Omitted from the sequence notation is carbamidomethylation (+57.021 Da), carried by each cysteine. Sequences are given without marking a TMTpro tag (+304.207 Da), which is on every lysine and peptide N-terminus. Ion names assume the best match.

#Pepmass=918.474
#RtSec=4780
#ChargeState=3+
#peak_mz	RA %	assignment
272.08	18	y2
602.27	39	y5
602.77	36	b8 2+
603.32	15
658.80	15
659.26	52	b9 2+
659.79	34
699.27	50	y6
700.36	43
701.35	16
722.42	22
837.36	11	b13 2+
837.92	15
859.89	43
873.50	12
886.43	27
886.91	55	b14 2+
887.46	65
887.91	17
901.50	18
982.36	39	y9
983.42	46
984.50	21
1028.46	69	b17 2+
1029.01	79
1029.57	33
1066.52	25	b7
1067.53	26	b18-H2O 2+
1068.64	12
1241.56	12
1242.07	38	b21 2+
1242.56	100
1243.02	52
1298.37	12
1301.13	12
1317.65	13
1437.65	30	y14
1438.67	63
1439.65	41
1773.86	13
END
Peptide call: LLDAYADHLPTSAVPADPSQDPR, highly likely
Mods: only the fixed ones
Matched intensity: 36%
Bonds covered: 8 of 22
From protein: Putative two-component system response regulator (KY5_3847, A0A291QBN3)
Residues: 133-155
Species: Streptomyces formicae
Precursor neutral mass: 2752.400 Da
Order not shown by the fragments: L1-D7, P10-A13, P15-D17, S19-D21, P22-R23

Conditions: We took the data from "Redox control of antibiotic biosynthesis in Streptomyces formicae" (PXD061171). This one is from Streptomyces formicae. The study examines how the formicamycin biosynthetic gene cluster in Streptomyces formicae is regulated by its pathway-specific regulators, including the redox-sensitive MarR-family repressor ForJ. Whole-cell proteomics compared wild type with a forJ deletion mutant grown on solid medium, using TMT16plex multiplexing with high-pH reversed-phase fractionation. Proteins were digested with trypsin. The mass spectrometer used was Orbitrap Eclipse, with CID as the fragmentation method. MS2 resolution: low (0.5 m/z tolerance).